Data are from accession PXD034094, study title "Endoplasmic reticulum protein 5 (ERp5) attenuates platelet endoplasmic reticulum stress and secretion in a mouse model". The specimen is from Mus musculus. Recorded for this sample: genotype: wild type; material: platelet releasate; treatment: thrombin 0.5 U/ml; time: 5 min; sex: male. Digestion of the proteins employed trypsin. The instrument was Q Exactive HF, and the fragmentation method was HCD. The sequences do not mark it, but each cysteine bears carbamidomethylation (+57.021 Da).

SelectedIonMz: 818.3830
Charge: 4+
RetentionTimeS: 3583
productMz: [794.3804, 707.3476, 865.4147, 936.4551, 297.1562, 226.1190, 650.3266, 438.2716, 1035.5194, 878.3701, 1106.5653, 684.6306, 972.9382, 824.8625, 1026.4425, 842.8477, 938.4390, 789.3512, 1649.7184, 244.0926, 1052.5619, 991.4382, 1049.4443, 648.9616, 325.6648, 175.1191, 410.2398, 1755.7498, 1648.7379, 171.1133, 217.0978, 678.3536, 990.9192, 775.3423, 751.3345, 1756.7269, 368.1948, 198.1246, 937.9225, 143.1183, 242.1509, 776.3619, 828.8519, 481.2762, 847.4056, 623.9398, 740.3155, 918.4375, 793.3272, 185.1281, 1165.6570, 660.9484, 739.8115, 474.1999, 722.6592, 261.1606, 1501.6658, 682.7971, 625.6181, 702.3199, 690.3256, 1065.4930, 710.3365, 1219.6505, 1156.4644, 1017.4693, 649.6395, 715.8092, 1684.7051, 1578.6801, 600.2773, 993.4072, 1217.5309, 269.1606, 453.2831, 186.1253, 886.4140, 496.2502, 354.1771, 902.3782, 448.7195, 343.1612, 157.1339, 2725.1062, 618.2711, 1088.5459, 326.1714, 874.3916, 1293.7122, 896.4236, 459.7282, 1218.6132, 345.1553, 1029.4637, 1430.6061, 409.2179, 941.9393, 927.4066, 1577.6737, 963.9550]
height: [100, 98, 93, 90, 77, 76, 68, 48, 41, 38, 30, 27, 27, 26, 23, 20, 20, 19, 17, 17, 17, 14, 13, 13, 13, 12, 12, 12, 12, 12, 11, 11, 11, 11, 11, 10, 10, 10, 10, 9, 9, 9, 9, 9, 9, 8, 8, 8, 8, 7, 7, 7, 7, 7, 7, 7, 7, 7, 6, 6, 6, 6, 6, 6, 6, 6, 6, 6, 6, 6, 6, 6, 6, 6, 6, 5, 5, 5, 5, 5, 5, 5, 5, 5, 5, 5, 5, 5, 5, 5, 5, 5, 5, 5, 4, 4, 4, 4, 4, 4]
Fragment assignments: {"y1+ +R": 175.12, "y3+ +SF": 409.22, "y4+ +S": 496.25, "y6+ +PG": 650.33, "y6++": 325.66, "y7+ +G": 707.35, "y7++": 354.18, "y8+ +S": 794.38, "y9+ +A": 865.41, "y10+ +A": 936.46, "y11+ +V": 1035.52, "y12+ +A": 1106.57, "y13+ +L": 1219.65, "b7+": 993.41, "b8+ +Y": 1156.46, "b13++": 793.33, "b14+ +V": 1684.71, "b14++": 842.85, "b15+ +A": 1755.75, "b15++": 878.37, "b17++ +PQ": 990.92, "b18++ +A": 1026.44, "y7-NH3+": 690.33, "y8-H2O+": 776.36, "y9-H2O+": 847.41, "y10-H2O+": 918.44, "y10-H2O++": 459.73, "y12-H2O+": 1088.55, "internal VA-CO": 143.12, "internal AL-CO": 157.13, "internal VA": 171.11, "internal AL": 185.13, "internal PQ-CO": 198.12, "internal PQ": 226.12, "internal AVA": 242.15, "internal APQ": 297.16, "internal APQA": 368.19, "internal PQAL": 410.24, "internal PQALA": 481.28}
Peptide: FCQEFQH(ox)YPAM(ox)GGVAPQALAVAASGPGSSFR
Estimated confidence: possible, 55%
Runners-up: FCQEFQHYP(ox)AM(ox)GGVAPQALAVAASGPGSSFR [unlikely, 10%]; none of these [unlikely, 35%]
The site of the modification is ambiguous.
Neutral mass: 3269.503 Da